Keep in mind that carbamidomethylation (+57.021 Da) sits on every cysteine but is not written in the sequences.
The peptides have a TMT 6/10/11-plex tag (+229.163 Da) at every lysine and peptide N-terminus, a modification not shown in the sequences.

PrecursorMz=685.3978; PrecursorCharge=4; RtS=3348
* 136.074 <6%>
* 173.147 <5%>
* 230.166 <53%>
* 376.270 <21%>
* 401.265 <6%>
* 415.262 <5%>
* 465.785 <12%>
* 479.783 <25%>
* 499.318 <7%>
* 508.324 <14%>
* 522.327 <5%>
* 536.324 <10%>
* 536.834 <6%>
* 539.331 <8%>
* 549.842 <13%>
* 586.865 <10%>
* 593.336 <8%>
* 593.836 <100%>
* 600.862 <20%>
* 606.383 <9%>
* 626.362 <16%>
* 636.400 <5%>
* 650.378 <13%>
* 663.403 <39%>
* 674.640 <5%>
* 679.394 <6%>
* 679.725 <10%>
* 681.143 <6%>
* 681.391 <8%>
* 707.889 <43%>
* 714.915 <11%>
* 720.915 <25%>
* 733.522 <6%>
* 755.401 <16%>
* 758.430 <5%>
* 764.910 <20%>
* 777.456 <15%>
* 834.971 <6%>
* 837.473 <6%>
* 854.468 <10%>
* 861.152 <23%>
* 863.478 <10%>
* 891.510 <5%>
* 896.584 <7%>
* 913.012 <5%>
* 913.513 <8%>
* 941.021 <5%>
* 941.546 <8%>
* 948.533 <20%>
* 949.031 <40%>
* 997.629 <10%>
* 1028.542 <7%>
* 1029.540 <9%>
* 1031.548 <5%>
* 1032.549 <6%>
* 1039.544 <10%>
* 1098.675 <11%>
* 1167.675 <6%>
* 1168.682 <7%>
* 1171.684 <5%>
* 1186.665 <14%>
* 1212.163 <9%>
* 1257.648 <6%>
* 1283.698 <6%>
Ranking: {"NKQELDINNITTYKK": "90%"}
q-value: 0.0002
Protein's organism: Mus musculus
Neutral mass: 2737.562 Da
Order not shown by the fragments: N1-Q3
Annotated peaks: 136.074: immonium Y | 230.166: whole tag | 376.270: y1 | 415.262: b3^2 | 479.783: b4^2 | 499.318: y4^2 | 536.324: b5^2 | 549.842: y5^2 | 593.836: b6^2 | 606.383: y6^2 | 650.378: b7^2 | 663.403: y7^2 | 681.143: prec-NH3^4 | 681.391: prec-NH3^4 13C | 733.522: y2 | 896.584: y3 | 997.629: y4 | 1098.675: y5 | 1186.665: b6
Apparently also in the isolation window: VSKLEGQVESYK, charge 3, m/z 685.40; its peaks: 539.331: y2 | 626.362: y3 | 755.401: y4 | 854.468: y5 | 1039.544: y7

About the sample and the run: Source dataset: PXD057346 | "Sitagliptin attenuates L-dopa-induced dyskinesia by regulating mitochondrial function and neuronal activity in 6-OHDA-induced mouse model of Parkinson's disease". The sample material stems from Mus musculus. Proteolytic enzyme: trypsin. Instrument = Orbitrap Exploris 240; fragmentation = HCD.